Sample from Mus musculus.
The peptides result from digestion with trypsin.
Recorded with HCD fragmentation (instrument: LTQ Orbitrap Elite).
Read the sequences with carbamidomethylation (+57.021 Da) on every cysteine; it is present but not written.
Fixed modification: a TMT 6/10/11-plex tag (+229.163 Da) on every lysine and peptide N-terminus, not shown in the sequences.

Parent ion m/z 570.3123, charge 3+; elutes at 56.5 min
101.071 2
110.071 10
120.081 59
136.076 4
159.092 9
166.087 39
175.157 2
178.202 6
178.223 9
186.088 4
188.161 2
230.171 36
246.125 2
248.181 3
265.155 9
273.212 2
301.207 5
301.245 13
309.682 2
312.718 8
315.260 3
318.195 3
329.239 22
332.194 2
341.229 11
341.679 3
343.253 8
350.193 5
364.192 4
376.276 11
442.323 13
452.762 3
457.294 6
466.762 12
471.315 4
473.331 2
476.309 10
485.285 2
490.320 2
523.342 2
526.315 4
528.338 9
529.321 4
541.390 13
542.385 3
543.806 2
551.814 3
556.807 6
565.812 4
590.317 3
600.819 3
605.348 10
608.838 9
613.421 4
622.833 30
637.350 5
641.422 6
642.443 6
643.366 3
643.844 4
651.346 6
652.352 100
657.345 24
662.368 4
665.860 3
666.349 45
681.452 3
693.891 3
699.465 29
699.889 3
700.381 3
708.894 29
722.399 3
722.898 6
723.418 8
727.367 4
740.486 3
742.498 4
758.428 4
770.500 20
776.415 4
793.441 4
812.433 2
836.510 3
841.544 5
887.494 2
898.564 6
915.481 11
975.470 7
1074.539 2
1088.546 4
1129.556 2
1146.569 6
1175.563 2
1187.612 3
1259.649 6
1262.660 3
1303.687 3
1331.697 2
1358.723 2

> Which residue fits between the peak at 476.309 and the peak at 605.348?
For a gap of 129.039, the match is glutamate (E), with residue mass 129.043.

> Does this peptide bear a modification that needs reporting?
No modifications to list.

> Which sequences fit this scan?
VFEGNRPTNSIVF (0.99)

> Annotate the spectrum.
120.081 = immonium F, 666.349 = b10++, 166.087 = y1, 230.171 = cleaved tag, 622.833 = b9++, 657.345 = b10-H2O++, 329.239 = b1, 301.245 = a1, 466.762 = b6++, 915.481 = b6-NH3, 476.309 = b2, 605.348 = b3, 265.155 = y2, 556.807 = b8-H2O++, 722.898 = b11++, 565.812 = b8++, 662.368 = b4, 776.415 = b5, 1331.697 = b10

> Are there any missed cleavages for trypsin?
The peptide contains none.

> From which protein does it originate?
Glucose-6-phosphate isomerase (Gpi, P06745), residues 467 to 479.